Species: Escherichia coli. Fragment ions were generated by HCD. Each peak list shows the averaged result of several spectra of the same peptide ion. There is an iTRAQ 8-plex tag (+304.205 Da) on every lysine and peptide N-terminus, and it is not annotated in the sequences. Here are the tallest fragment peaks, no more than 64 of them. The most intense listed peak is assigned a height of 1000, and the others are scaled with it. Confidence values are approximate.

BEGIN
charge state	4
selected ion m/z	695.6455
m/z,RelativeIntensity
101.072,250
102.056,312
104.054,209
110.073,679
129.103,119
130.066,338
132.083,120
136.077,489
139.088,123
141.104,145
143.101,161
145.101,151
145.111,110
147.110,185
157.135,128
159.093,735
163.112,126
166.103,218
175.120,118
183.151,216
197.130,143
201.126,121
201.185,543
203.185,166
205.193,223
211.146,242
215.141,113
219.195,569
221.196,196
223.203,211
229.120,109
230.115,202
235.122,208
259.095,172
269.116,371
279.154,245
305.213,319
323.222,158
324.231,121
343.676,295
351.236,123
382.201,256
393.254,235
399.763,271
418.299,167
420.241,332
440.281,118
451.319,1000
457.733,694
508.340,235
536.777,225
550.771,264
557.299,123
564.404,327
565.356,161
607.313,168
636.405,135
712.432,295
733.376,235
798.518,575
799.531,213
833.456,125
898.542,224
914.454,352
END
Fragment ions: y1 +K 451.319; y2 +I 564.404; y3++ +H 351.236; y4 +P 798.518; y4++ 399.763; b1 +D 420.241; b2 +H 557.299; b2++ 279.154; b3++ +E 343.676; b5 +LD 914.454; b5++ 457.733; b6++ +W 550.771; b7++ +L 607.313; immonium Q 101.072; immonium E 102.056; immonium H 110.073; immonium W 159.093; cleaved tag 305.213; y4 isotope 799.531
Sequence: DHELDWLLTQLEAIPHIK
Match probability: 0.99
Also possible: n/a
Molecular formula: C114[13C]14H203N31[15N]2O35; Theoretical neutral mass: 2778.5530 Da; Bonds covered: 10 of 17; Residues the ladder does not order: L4-D5, L8-I14